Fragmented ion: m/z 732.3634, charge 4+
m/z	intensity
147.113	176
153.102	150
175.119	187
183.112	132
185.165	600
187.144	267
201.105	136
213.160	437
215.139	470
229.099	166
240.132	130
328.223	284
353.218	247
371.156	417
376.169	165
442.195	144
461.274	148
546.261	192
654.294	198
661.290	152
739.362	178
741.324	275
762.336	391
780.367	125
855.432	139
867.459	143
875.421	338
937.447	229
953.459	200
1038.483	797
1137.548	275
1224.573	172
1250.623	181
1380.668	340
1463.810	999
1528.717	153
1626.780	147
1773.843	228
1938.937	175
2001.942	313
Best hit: VIISAPSADAPMFVM[+15.9949]GVNQDKYDNSLK
ID confidence: moderate
Lower-ranked matches: VIISAPSADAPM[+15.9949]FVMGVNQDKYDNSLK, very weak
Interpreted peaks (best match): 147.113 y1 | 185.165 a2 | 213.160 b2 | 371.156 internal PSAD | 376.169 internal PMF | 442.195 internal PSADA | 461.274 y4 | 739.362 y6 | 867.459 y7 | 1224.573 y10 | 1380.668 y12 | 1626.780 y14 | 1773.843 y15 | 2001.942 y17

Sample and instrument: Sample origin: Cricetulus griseus. Conditions of this sample: strain: CHO cells; material: cells; extract: membrane fraction. Proteins were subjected to digestion with trypsin. Which instrument? Q Exactive HF. Charge deconvolution was applied to those fragments whose charge was readable.